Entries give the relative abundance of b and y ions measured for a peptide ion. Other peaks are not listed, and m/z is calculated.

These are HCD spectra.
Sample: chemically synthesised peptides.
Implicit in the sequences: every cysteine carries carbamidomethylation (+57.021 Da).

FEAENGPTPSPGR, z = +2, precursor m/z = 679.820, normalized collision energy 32
1) 175.119;8 y1+
2) 232.140;3 y2+
3) 277.118;74 b2+
4) 329.193;44 y3+
5) 348.155;29 b3+
6) 356.193;4 y7++
7) 416.225;9 y4+
8) 477.198;9 b4+
9) 513.278;100 y5+
10) 541.765;2 y11++
11) 591.241;4 b5+
12) 614.326;9 y6+
13) 648.262;5 b6+
14) 711.378;80 y7+
15) 768.400;82 y8+
16) 882.443;71 y9+
17) 1011.485;33 y10+
18) 1082.522;61 y11+
19) 1211.565;4 y12+

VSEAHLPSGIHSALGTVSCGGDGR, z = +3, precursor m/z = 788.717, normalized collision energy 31
1) 175.119;11 y1+
2) 187.108;6 b2+
3) 232.140;62 y2+
4) 316.150;6 b3+
5) 387.187;7 b4+
6) 404.189;2 y4+
7) 461.210;13 y5+
8) 524.246;50 b5+
9) 564.793;30 b11++
10) 608.309;40 b12++
11) 621.241;13 y6+
12) 637.330;71 b6+
13) 643.828;25 b13++
14) 687.315;17 y14++
15) 700.370;10 b14++
16) 708.273;51 y7+
17) 728.881;5 b15++
18) 772.368;2 y16++
19) 779.405;3 b16++
20) 807.341;24 y8+
21) 815.884;4 y17++
22) 821.415;2 b8+
23) 864.410;48 y18++
24) 878.437;10 b9+
25) 908.389;24 y9+
26) 920.952;14 y19++
27) 965.411;100 y10+
28) 989.482;9 y20++
29) 991.521;29 b10+
30) 1078.495;43 y11+
31) 1089.521;3 y22++
32) 1149.532;35 y12+
33) 1236.564;50 y13+
34) 1373.623;11 y14+
35) 1727.813;4 y18+

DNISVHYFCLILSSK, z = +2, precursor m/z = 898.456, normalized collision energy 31
1) 147.113;77 y1+
2) 230.077;100 b2+
3) 321.177;91 y3+
4) 343.161;29 b3+
5) 430.193;28 b4+
6) 434.261;43 y4+
7) 625.287;27 b10++
8) 634.329;44 y10++
9) 727.379;27 y12++
10) 967.528;33 y8+
11) 1130.591;78 y9+
12) 1136.483;30 b9+
13) 1249.567;42 b10+
14) 1267.650;84 y10+
15) 1362.651;31 b11+
16) 1453.751;29 y12+

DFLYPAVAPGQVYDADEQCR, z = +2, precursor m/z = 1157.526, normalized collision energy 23
1) 175.119;1 y1+
2) 263.103;9 b2+
3) 335.150;2 y2+
4) 376.187;45 b3+
5) 463.208;2 y3+
6) 539.250;26 b4+
7) 592.251;3 y4+
8) 636.303;2 b5+
9) 707.340;5 b6+
10) 719.307;2 y12++
11) 754.825;2 y13++
12) 778.315;2 y6+
13) 804.360;1 y14++
14) 806.408;35 b7+
15) 877.445;48 b8+
16) 888.404;100 y16++
17) 893.342;4 y7+
18) 969.936;22 y17++
19) 974.498;1 b9+
20) 1026.478;3 y18++
21) 1031.520;1 b10+
22) 1056.405;5 y8+
23) 1100.012;1 y19++
24) 1155.474;3 y9+
25) 1159.578;1 b11+
26) 1258.647;2 b12+
27) 1283.532;1 y10+
28) 1340.554;2 y11+
29) 1421.710;1 b13+
30) 1437.606;41 y12+
31) 1508.643;21 y13+
32) 1536.737;1 b14+
33) 1607.712;2 y14+
34) 1678.749;1 y15+
35) 1775.802;7 y16+

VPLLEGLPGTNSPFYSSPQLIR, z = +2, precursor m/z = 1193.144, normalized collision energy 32
1) 175.119;4 y1+
2) 197.128;10 b2+
3) 288.203;2 y2+
4) 310.213;12 b3+
5) 401.287;2 y3+
6) 423.297;8 b4+
7) 552.339;8 b5+
8) 609.361;18 b6+
9) 626.398;10 y5+
10) 713.430;6 y6+
11) 722.445;16 b7+
12) 800.462;8 y7+
13) 832.426;21 y15++
14) 888.968;3 y16++
15) 963.526;5 y8+
16) 977.567;1 b10+
17) 1110.594;1 y9+
18) 1143.610;2 y21++
19) 1178.642;1 b12+
20) 1207.647;20 y10+
21) 1294.679;9 y11+
22) 1408.722;7 y12+
23) 1509.770;3 y13+
24) 1566.791;5 y14+
25) 1663.844;100 y15+
26) 1776.928;3 y16+
27) 1833.949;10 y17+
28) 1962.992;5 y18+

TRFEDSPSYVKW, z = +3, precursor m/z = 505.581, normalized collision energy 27
1) 205.097;11 y1+
2) 258.156;7 b2+
3) 267.637;3 b4++
4) 298.166;3 y4++
5) 325.151;7 b5++
6) 333.192;27 y2+
7) 368.667;17 b6++
8) 390.208;95 y6++
9) 405.224;4 b3+
10) 417.193;6 b7++
11) 432.261;15 y3+
12) 433.724;4 y7++
13) 460.709;3 b8++
14) 534.267;15 b4+
15) 542.241;1 b9++
16) 591.775;1 b10++
17) 595.324;23 y4+
18) 649.294;71 b5+
19) 655.822;3 b11++
20) 682.356;37 y5+
21) 736.326;100 b6+
22) 779.409;25 y6+
23) 866.441;1 y7+
24) 920.411;6 b8+
25) 981.468;1 y8+
26) 1083.474;2 b9+
27) 1182.543;2 b10+

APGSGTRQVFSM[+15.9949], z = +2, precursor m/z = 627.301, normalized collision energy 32
1) 166.053;88 y1+
2) 169.097;23 b2+
3) 226.119;8 b3+
4) 253.085;100 y2+
5) 313.151;5 b4+
6) 400.154;31 y3+
7) 427.728;10 b9++
8) 499.222;2 y4+
9) 501.262;7 b10++
10) 544.778;4 b11++
11) 591.782;82 y11++
12) 755.379;16 b8+
13) 854.448;38 b9+
14) 884.429;6 y7+
15) 941.451;23 y8+
16) 1001.516;44 b10+
17) 1028.483;19 y9+
18) 1085.504;62 y10+
19) 1088.548;15 b11+
20) 1182.557;3 y11+

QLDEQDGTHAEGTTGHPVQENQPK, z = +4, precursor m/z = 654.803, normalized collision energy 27
1) 147.113;1 y1+
2) 242.150;12 b2+
3) 244.166;30 y2+
4) 357.177;2 b3+
5) 470.248;46 y8++
6) 486.219;2 b4+
7) 486.267;2 y4+
8) 538.778;2 y9++
9) 548.239;2 b10++
10) 559.908;2 b16+++
11) 567.289;2 y10++
12) 577.280;13 y16+++
13) 610.962;4 y17+++
14) 615.310;2 y5+
15) 617.812;2 y11++
16) 629.970;53 y18+++
17) 668.312;84 y19+++
18) 696.847;13 y13++
19) 710.998;54 y20+++
20) 743.368;11 y6+
21) 748.997;11 b21+++
22) 754.012;27 y21+++
23) 761.368;11 y14++
24) 792.355;100 y22+++
25) 796.887;14 y15++
26) 830.049;13 y23+++
27) 839.359;3 b16++
28) 842.437;3 y7+
29) 865.416;5 y16++
30) 937.419;2 b18++
31) 939.489;24 y8+
32) 944.451;4 y18++
33) 1001.964;3 y19++